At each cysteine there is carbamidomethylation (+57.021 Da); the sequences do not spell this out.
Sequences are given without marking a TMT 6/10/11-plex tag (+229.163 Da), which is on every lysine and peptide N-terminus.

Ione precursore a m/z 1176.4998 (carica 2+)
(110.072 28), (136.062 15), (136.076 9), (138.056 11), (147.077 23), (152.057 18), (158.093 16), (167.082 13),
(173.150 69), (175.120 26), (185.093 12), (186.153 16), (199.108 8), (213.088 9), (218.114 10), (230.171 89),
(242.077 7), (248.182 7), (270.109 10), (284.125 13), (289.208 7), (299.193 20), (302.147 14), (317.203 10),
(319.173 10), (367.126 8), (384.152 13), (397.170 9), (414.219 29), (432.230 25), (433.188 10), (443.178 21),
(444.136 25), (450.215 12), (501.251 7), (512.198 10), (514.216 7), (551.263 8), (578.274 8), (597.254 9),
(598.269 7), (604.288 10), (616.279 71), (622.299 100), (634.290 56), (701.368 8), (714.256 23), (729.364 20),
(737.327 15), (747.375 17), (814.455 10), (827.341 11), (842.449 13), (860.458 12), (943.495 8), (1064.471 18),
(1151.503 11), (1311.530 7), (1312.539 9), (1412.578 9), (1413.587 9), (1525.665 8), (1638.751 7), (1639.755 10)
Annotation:
y1-NH3	158.093
SP-H2O internal	167.082
y1	175.120
SP internal	185.093
PT internal	199.108
cleaved tag	230.171
y3-NH3	302.147
y3	319.173
b1	397.170
b2-H3PO4	414.219
y4-NH3	433.188
PTED internal	443.178
y4	450.215
b3-H3PO4	501.251
b2	512.198
PTEDA internal	514.216
y5	551.263
y6-H2O	604.288
b4-H3PO4	616.279
y6	622.299
b4	714.256
b5-H3PO4	729.364
y7	737.327
b5	827.341
b6-H3PO4	842.449
b7-H3PO4	943.495
y10	1064.471
y11	1151.503
y12	1311.530
y12 iso1	1312.539
y13	1412.578
y13 iso1	1413.587
y14	1525.665
y15	1638.751
y15 iso1	1639.755
Top hit: S[Phospho]DSDLLTCSPTEDATMGSR
Probability correct: 0.55
Runners-up: SDS[Phospho]DLLTCSPTEDATMGSR, probability 0.45
The fragments leave the site open.

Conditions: The sample originates from Mus musculus. Sample details: strain: C57BL/6J; material: pancreatic islets.